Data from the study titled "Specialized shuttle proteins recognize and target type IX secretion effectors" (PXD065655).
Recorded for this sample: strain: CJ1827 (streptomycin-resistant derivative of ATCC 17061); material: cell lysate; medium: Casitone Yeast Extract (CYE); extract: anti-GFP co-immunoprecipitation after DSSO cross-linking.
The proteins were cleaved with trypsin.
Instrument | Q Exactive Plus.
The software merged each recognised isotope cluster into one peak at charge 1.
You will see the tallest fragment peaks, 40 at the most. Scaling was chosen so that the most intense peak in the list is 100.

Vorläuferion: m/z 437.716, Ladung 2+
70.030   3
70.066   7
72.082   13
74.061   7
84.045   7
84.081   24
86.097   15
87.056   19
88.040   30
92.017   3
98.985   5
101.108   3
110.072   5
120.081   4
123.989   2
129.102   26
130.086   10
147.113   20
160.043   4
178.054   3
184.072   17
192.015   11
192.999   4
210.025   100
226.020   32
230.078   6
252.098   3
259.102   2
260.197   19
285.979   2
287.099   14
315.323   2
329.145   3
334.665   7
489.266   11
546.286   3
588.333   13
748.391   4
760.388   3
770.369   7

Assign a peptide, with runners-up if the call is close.
NDGDIVNK
Probability: 0.95

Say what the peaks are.
72.082 -> immonium V; 84.081 -> immonium K-NH3; 86.097 -> immonium L/I; 87.056 -> a1; 88.040 -> immonium D; 101.108 -> immonium K; 129.102 -> y1-H2O; 130.086 -> y1-NH3; 147.113 -> y1; 230.078 -> b2; 259.102 -> a3; 287.099 -> b3; 588.333 -> y5; 760.388 -> y7

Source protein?
Pseudouridine synthase (Q8RIU2), residues 116 to 123 (shared; other genes: 2).